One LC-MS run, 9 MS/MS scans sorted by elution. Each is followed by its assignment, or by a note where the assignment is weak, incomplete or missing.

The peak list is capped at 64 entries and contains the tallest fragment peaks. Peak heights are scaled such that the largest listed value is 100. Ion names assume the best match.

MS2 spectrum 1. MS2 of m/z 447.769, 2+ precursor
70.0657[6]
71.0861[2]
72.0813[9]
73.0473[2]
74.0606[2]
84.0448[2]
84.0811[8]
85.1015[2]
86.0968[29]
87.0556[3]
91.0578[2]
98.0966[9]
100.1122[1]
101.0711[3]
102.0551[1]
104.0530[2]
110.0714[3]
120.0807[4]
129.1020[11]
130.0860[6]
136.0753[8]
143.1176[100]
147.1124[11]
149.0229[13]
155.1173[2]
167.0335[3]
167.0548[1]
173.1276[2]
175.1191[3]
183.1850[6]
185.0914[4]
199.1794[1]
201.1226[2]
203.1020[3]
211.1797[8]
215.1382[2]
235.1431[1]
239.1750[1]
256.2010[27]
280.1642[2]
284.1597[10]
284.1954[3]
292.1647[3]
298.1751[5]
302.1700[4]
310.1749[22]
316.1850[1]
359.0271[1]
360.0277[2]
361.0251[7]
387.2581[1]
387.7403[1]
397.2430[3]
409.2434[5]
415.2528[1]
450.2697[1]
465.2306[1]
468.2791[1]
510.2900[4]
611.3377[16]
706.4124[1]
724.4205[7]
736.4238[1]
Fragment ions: a1 = 143.1176, Imm-L/I = 86.0968, a2 = 256.2010, y2 = 310.1749, y5 = 611.3377, y1-H2O = 129.1020, y1 = 147.1124, TTV-H2O internal = 284.1597, Imm-V = 72.0813, Imm-K-NH3 = 84.0811, Imm-Y = 136.0753, y6 = 724.4205, y1-NH3 = 130.0860, y3 = 409.2434, LTT-H2O internal = 298.1751, y4 = 510.2900, TT-H2O internal = 185.0914, TTV internal = 302.1700, y2-H2O = 292.1647, TT internal = 203.1020, b2 = 284.1954, TV internal = 201.1226, Imm-T = 74.0606, TV-CO internal = 173.1276, LT internal = 215.1382, y6-H2O = 706.4124, LTTV internal = 415.2528, LTT internal = 316.1850, b4-H2O = 468.2791, TTVY internal = 465.2306
Candidate: (cam)-LLTTVYK [0.90]
Calculated mass: 893.5222 Da | Bonds covered: 6 of 6 | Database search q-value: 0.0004 | Taxon: Phaeodactylum tricornutum

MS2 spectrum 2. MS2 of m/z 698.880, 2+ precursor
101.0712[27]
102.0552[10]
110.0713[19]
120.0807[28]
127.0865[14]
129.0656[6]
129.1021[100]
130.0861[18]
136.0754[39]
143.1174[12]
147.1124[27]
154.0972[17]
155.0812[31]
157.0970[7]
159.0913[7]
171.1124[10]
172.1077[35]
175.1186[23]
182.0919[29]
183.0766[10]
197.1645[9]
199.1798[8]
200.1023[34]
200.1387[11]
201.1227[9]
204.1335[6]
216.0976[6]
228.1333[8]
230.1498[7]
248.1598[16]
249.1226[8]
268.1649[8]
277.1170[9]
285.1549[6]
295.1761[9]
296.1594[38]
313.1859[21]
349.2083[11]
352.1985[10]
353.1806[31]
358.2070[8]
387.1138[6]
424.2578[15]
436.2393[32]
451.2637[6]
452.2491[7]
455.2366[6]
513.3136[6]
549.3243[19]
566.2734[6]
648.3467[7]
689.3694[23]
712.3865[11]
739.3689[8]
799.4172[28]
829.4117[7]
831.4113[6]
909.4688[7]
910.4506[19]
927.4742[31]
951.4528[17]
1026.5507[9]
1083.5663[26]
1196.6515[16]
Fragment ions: y1-H2O = 129.1021, Imm-Y = 136.0754, b3-NH3 = 296.1594, a2 = 172.1077, b2 = 200.1023, y4 = 436.2393, y8 = 927.4742, b4-NH3 = 353.1806, b2-H2O = 182.0919, y7 = 799.4172, y1 = 147.1124, a1 = 101.0712, y10 = 1083.5663, precursor-H2O++ = 689.3694, b3 = 313.1859, y8-NH3 = 910.4506, y5 = 549.3243, y1-NH3 = 130.0861, y11 = 1196.6515, y2 = 248.1598, LG-CO internal = 143.1174, y3 = 349.2083, VQ-CO internal = 200.1387, y6 = 712.3865, b2-NH3 = 183.0766, b4-H2O = 352.1985, LG internal = 171.1124, LS internal = 201.1227, b3-H2O = 295.1761, y9 = 1026.5507, VQ internal = 228.1333, y2-H2O = 230.1498, b5-NH3 = 452.2491, GV internal = 157.0970, b8-H2O = 829.4117, y8-H2O = 909.4688, y8-H2O++ = 455.2366, QS internal = 216.0976, GVQ internal = 285.1549, b5-H2O = 451.2637
Candidate: QALGVQSYLSTTK via the M+1 peak [0.99]
Calculated mass: 1394.7405 Da | Bonds covered: 11 of 12 | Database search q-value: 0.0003 | Taxon: Phaeodactylum tricornutum

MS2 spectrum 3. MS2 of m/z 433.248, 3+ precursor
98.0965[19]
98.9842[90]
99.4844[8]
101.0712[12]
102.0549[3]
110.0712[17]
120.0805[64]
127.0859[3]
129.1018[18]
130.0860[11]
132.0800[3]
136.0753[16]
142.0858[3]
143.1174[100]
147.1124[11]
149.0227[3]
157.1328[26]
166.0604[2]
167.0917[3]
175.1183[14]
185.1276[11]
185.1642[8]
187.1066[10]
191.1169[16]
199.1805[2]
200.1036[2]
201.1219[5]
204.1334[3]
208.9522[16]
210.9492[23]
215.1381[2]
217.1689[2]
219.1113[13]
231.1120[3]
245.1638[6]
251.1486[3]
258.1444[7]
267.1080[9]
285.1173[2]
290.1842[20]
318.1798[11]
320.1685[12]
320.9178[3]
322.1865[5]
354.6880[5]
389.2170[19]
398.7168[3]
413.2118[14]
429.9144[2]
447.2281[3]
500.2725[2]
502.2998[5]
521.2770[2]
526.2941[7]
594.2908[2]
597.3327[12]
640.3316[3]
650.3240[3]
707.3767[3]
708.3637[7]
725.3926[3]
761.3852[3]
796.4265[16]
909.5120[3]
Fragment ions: a1 = 143.1174, Imm-F = 120.0805, AI-CO internal = 157.1328, a2 = 290.1842, b3 = 389.2170, y1-H2O = 129.1018, Imm-H = 110.0712, y7 = 796.4265, FA-CO internal = 191.1169, y3 = 413.2118, FA internal = 219.1113, Imm-Q = 101.0712, y5 = 597.3327, b2 = 318.1798, y1-NH3 = 130.0860, AI internal = 185.1276, y1 = 147.1124, HE internal = 267.1080, y4 = 526.2941, y2-H2O = 258.1444, y6-NH3 = 708.3637, b4 = 502.2998, y6-NH3++ = 354.6880, ALH internal = 322.1865, y8 = 909.5120, LH internal = 251.1486, Imm-E = 102.0549, y6-H2O = 707.3767, y6 = 725.3926, y7++ = 398.7168, AQ internal = 200.1036
Candidate: (cam)-IFAIAQALHEK [0.75]

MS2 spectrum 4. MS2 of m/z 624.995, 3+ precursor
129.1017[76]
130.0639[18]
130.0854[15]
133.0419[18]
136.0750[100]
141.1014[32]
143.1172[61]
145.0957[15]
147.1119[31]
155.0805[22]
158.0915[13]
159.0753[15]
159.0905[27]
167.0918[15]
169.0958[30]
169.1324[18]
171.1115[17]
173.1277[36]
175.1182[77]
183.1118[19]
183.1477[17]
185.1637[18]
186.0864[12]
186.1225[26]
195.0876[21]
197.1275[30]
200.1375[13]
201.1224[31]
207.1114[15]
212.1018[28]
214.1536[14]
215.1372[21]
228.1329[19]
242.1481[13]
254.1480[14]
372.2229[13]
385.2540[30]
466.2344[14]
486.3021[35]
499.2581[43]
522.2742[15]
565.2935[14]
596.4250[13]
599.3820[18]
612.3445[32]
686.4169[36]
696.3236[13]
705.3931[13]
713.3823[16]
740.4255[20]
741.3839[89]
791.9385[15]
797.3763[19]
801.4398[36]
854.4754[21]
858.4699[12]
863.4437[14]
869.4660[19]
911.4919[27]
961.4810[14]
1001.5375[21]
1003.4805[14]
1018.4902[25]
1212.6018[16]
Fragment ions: b6 = 741.3839, y1 = 175.1182, b4 = 499.2581, y6 = 686.4169, y7 = 801.4398, y4 = 486.3021, b5 = 612.3445, y3 = 385.2540, b8 = 911.4919, y9 = 1018.4902, b7 = 854.4754, y5 = 599.3820, Imm-C(cam) = 133.0419, y8 = 961.4810, y1-NH3 = 158.0915
Candidate: RNIDIELGC(cam)DSLTPIR via the M+1 peak [0.99]
Calculated mass: 1870.9571 Da | Bonds covered: 11 of 15 | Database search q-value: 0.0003 | Taxon: Phaeodactylum tricornutum

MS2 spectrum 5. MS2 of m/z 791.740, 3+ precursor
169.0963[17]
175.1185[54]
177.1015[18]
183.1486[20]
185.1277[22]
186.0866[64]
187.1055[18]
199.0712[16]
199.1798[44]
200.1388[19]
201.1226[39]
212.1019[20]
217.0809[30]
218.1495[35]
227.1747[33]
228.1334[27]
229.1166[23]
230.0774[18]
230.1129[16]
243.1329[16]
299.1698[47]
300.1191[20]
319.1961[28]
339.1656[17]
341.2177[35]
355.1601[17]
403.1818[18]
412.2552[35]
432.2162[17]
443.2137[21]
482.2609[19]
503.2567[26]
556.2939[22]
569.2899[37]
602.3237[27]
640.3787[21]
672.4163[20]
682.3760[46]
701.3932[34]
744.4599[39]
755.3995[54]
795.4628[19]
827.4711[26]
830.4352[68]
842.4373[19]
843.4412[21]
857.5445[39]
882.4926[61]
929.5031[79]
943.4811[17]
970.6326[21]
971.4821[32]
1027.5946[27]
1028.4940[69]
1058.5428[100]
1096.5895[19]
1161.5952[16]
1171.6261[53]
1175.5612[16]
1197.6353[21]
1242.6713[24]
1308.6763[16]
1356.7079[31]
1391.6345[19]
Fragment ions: b10 = 1028.4940, y8 = 882.4926, b7 = 755.3995, y6 = 682.3760, y2-NH3 = 201.1226, y5 = 569.2899, y2 = 218.1495, b9 = 971.4821, y3 = 319.1961, b2 = 185.1277, y11 = 1197.6353, b6 = 640.3787, b8 iso1 = 843.4412, y2-H2O = 200.1388, b13 = 1391.6345, b8 = 842.4373, y10 = 1096.5895, y4 = 482.2609, y7 = 795.4628, TDVS internal = 403.1818, a9 = 943.4811, b11 = 1175.5612
Candidate: AIRDALDSEGFTDVSILSYTAK via the M+1 peak [0.99]
Calculated mass: 2371.1907 Da | Bonds covered: 16 of 21 | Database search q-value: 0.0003 | Taxon: Phaeodactylum tricornutum

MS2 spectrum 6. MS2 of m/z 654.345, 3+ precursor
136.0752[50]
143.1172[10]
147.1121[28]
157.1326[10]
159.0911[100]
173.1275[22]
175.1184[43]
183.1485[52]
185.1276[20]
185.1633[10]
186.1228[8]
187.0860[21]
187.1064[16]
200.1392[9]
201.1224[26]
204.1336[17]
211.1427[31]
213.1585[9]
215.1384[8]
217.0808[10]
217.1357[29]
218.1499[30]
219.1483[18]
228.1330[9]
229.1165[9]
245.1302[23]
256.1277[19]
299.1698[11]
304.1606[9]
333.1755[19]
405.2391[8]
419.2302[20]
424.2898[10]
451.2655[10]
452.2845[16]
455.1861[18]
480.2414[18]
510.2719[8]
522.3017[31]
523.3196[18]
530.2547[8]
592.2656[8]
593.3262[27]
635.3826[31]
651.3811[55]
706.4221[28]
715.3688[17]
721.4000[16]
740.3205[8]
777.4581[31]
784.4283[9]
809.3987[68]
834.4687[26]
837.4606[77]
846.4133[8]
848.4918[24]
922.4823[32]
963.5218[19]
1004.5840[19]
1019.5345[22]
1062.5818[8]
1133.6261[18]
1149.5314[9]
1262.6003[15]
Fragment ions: y1 = 175.1184, b2 = 201.1224, a2 = 173.1275, y6 = 715.3688, y2 = 304.1606, y10 = 1149.5314, y4 = 530.2547, y7 = 846.4133
Candidate: LSDVLAVLAMTMGKPEER via the M+1 peak [0.85]
Calculated mass: 1959.0169 Da | Bonds covered: 7 of 17 | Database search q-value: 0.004 | Taxon: Phaeodactylum tricornutum

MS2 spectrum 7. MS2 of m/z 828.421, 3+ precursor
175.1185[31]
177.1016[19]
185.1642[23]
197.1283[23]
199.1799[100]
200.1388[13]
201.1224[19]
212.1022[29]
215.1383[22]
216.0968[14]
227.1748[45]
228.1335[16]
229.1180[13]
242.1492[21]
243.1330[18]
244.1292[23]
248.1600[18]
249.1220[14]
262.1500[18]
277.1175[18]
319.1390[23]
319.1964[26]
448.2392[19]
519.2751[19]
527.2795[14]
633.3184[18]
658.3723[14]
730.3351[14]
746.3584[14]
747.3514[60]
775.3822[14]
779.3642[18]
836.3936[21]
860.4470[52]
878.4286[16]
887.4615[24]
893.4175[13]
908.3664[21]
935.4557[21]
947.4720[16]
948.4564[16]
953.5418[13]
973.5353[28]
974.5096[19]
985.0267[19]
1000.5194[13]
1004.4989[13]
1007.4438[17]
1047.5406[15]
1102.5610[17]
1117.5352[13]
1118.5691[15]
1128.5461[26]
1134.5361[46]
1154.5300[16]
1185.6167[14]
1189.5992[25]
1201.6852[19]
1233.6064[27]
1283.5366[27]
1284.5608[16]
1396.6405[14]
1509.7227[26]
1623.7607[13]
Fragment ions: a2 = 199.1799, y7 = 747.3514, y8 = 860.4470, b10 = 1134.5361, b2 = 227.1748, y9 = 973.5353, b11 = 1233.6064, b13 = 1509.7227, y20++ = 1128.5461, y3 = 319.1964, LT-H2O internal = 197.1283, LT internal = 215.1383, y4 = 448.2392, y5 = 519.2751, FE internal = 277.1175, EL internal = 243.1330, y6 = 633.3184, y2 = 248.1600, y10 = 1102.5610, LN internal = 228.1335, y7-NH3 = 730.3351, TF internal = 249.1220, b13-H2O++ = 746.3584, LN-CO internal = 200.1388
Candidate: LLTFDDRTGDVFELLNNAEATK via the M+1 peak [0.99]
Calculated mass: 2481.2387 Da | Bonds covered: 12 of 21 | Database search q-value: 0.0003 | Taxon: Phaeodactylum tricornutum

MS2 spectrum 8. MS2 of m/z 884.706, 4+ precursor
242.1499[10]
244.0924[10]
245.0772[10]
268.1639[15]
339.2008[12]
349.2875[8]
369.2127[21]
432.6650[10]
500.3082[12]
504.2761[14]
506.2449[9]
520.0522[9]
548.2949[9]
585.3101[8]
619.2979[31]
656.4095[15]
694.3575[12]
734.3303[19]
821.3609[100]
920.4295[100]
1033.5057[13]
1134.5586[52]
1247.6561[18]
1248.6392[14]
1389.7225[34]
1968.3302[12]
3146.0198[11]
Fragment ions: y8 = 920.4295, y7 = 821.3609, y10 = 1134.5586, y13 = 1389.7225, y5 = 619.2979, b4-H2O = 369.2127, y6 = 734.3303, y11 = 1247.6561, b3-H2O = 268.1639, y4 = 504.2761, y9 = 1033.5057, b5 = 500.3082, DE internal = 245.0772, IQ internal = 242.1499
Candidate: AITTIQSQLTSC(cam)AGSLSQAAGVAALTLVSDDELSR via the M+1 peak [0.90]
Calculated mass: 3533.7883 Da | Bonds covered: 10 of 34 | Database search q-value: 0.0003 | Taxon: Phaeodactylum tricornutum

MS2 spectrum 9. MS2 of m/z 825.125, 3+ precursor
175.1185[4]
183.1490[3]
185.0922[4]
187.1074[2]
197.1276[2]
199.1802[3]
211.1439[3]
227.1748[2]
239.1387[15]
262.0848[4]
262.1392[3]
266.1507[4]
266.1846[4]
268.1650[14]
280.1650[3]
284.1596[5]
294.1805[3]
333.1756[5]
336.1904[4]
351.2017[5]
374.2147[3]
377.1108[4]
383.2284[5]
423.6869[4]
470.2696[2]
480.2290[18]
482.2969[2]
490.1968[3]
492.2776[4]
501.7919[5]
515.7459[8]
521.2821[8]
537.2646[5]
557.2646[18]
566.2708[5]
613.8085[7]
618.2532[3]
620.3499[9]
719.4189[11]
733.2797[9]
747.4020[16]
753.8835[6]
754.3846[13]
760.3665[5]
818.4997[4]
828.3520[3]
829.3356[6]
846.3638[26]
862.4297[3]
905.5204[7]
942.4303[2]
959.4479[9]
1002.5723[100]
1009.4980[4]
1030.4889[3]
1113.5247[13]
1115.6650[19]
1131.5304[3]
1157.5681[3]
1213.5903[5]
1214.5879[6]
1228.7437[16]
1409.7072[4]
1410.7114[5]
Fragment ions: y10 = 1002.5723, b7 = 846.3638, y11 = 1115.6650, y12 = 1228.7437, b10-H2O = 1113.5247, y7 = 719.4189, b6 = 733.2797, y6 = 620.3499, b8 = 959.4479, y5 = 521.2821, y9 = 905.5204, b7-NH3 = 829.3356, PSVV internal = 383.2284, PSV internal = 284.1596, y10++ = 501.7919, PSV-H2O internal = 266.1507, b3 = 377.1108, y1 = 175.1185, b2 = 262.0848, PS internal = 185.0922, LP-CO internal = 183.1490, y4 = 374.2147, b10 = 1131.5304, b9 = 1030.4889, LP internal = 211.1439, b5 = 618.2532, b4 = 490.1968, b7-H2O = 828.3520, II-CO internal = 199.1802, II internal = 227.1748, SV internal = 187.1074, b8-NH3 = 942.4303, PSVVV internal = 482.2969
Candidate: NM(ox)DLQDIIATLILPSVVVFAAGR via the M+1 peak [0.99]
Calculated mass: 2471.3458 Da | Bonds covered: 18 of 22 | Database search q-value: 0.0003 | Taxon: Phaeodactylum tricornutum

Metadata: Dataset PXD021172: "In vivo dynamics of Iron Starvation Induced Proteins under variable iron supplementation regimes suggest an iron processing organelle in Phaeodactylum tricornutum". In terms of species, the sample is from Phaeodactylum tricornutum. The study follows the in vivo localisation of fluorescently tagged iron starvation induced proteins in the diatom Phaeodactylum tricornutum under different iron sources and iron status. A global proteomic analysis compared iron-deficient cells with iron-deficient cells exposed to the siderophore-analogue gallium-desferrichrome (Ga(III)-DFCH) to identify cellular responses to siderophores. Sample details: material: cells. The protease here was trypsin. Tandem mass spectra were obtained on Q Exactive Plus.